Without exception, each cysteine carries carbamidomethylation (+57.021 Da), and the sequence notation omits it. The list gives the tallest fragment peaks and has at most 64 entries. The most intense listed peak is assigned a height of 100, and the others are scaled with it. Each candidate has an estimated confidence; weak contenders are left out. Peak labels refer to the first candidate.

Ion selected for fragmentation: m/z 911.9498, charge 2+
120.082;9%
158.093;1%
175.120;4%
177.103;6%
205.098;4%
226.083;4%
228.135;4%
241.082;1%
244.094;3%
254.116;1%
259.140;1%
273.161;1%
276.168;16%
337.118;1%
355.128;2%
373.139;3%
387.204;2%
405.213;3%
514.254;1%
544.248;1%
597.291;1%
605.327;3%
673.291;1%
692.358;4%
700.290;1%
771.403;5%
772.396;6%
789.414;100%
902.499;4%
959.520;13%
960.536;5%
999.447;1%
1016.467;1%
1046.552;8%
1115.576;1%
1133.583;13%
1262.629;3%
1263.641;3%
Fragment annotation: y(7) at 789.414; y(2) at 276.168; y(11) at 1133.583; y(9) at 959.520; immonium F at 120.082; y(10) at 1046.552; a(2) at 177.103; y(7)-H2O at 771.403; b(2) at 205.098; y(1) at 175.120; y(8) at 902.499; y(6) at 692.358; y(3) at 405.213; internal-N[Deamidated]Q at 244.094; internal-N[Deamidated]QE at 373.139; y(5) at 605.327; y(12) M+1 at 1263.641; y(12) at 1262.629; internal-N[Deamidated]QE-H2O at 355.128; y(3)-H2O at 387.204; internal-PSSLE at 514.254; y(1)-NH3 at 158.093; b(6)-NH3 at 673.291; b(10)-H2O at 1016.467; y(11)-H2O at 1115.576; b(5)-NH3 at 544.248; y(2)-NH3 at 259.140
Peptide: GFLN[Deamidated]QESSGIPSSLETR (60%); or GFLNQ[Deamidated]ESSGIPSSLETR (40%)
The fragments leave the site open.
Protein's organism: Homo sapiens

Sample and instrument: Sample from Homo sapiens. Peptides were produced with trypsin as the protease. Which fragmentation method? HCD.